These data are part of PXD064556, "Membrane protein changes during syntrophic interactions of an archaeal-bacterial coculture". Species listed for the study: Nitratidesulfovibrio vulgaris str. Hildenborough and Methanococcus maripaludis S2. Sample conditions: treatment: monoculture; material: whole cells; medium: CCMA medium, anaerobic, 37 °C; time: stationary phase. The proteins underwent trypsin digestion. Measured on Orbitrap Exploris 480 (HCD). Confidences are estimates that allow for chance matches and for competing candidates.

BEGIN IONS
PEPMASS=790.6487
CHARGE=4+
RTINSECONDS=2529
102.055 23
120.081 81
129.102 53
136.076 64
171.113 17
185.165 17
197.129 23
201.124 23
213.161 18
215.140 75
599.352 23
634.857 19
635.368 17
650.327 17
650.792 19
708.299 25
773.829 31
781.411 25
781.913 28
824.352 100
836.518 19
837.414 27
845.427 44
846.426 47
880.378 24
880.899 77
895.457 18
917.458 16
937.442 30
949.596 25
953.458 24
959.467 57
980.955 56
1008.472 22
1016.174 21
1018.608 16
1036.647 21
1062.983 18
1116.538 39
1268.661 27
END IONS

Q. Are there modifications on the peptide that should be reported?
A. None.

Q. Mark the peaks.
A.
650.327 → y5
880.378 → y7
1008.472 → y8
650.792 → y10^2
708.299 → y11^2
773.829 → y12^2
824.352 → y13^2
880.899 → y14^2
937.442 → y15^2
980.955 → y16^2
959.467 → y24^3
1016.174 → y26^3
171.113 → b2
949.596 → b9
837.414 → b22^3
1018.608 → b10-H2O
634.857 → b12-H2O^2
197.129 → int LT-H2O
201.124 → int LS
215.140 → int LT
102.055 → imm E
136.076 → imm Y

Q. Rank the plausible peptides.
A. LGLPIRDALSYSLLTMDYEKDDYNTPR, probability 0.99

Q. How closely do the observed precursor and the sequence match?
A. Error in ppm: +2.0 (calculated m/z 790.6471).

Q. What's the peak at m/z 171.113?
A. m/z 171.113 represents b2, namely the first 2 residues (LG), charge 1+.

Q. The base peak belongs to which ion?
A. The annotation at m/z 824.352 is y13^2, which stands for the last 13 residues (TMDYEKDDYNTPR), charge 2+.